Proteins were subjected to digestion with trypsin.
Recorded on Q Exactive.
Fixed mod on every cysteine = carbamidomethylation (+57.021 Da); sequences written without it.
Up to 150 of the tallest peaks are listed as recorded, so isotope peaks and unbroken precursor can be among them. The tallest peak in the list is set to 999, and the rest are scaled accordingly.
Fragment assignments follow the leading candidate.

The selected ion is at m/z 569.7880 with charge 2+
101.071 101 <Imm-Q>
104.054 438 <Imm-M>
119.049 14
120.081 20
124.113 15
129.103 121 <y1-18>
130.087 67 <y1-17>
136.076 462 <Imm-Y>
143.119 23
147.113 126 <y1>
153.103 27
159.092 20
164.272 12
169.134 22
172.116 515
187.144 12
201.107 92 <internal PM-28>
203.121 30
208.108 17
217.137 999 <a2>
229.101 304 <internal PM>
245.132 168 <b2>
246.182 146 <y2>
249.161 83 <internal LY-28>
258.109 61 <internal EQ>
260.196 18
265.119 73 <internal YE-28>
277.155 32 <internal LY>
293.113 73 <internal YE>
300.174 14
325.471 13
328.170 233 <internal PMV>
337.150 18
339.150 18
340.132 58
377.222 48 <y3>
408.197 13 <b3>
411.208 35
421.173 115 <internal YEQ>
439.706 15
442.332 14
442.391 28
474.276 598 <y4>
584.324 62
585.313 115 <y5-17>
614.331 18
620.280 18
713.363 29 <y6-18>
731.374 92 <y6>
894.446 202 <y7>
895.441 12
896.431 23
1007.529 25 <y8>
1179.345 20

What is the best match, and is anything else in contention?
MLYEQPMVK
P(correct): 99%

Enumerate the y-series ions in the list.
y1, y2, y3, y4, y6, y7 and y8.